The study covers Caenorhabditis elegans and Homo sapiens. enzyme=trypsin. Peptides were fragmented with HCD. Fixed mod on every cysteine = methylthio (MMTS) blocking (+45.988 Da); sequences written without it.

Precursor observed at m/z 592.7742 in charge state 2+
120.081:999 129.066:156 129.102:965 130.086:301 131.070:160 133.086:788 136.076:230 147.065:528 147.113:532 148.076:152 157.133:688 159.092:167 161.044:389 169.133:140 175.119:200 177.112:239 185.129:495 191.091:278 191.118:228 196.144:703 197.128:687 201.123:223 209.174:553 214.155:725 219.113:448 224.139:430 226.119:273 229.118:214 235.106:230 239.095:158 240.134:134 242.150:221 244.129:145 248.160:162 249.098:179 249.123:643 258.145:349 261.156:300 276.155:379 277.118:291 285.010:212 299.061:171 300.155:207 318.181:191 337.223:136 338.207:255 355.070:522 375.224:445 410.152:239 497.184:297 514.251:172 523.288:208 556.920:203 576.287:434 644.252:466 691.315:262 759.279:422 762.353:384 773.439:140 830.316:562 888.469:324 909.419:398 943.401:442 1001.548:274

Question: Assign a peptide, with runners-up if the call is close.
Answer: QLLADFSCNK
Assignment confidence: near certain

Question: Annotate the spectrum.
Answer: 147.11 [y1], 261.16 [y2], 410.15 [y3], 497.18 [y4], 644.25 [y5], 759.28 [y6], 830.32 [y7], 943.40 [y8], 242.15 [b2], 129.10 [y1-H2O], 130.09 [y1-NH3], 244.13 [y2-NH3], 224.14 [b2-H2O], 337.22 [b3-H2O], 338.21 [b3-NH3], 523.29 [b5-H2O], 214.16 [a2], 300.16 [internal-LAD], 120.08 [immonium F]

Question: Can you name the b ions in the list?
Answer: b2.

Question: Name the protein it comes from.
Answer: Protein-glutamine gamma-glutamyltransferase E (TGM3, Q08188, Homo sapiens), residues 670 to 679.